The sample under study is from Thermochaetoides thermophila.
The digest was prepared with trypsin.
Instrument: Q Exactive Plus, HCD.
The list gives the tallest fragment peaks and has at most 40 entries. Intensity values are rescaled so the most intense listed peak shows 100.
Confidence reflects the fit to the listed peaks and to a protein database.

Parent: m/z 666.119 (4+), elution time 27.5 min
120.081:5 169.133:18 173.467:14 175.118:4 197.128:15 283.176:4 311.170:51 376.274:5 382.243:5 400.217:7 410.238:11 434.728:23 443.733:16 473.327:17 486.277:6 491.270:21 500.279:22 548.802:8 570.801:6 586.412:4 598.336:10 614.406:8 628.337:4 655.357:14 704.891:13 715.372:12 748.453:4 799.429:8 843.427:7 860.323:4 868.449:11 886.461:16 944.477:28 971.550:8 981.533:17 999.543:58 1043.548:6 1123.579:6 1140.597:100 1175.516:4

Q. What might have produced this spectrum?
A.
#1 [TMT6plex]-HLGFDSIPVNVIPVTQSQPVER, probability 0.99

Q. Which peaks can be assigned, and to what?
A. 120.081 F immonium, 169.133 internal PV-CO, 175.118 y1, 197.128 internal PV, 311.170 internal PVN, 400.217 b5++, 410.238 internal PVNV, 434.728 b6-H2O++, 443.733 b6++, 491.270 b7-H2O++, 500.279 y4, 548.802 b8++, 570.801 y10++, 598.336 b9++, 628.337 y5, 655.357 b10++, 704.891 b11++, 715.372 y6, 799.429 b5, 843.427 y7, 868.449 b6-H2O, 886.461 b6, 944.477 y8, 971.550 a7, 981.533 b7-H2O, 999.543 b7, 1043.548 y9, 1123.579 y10-NH3, 1140.597 y10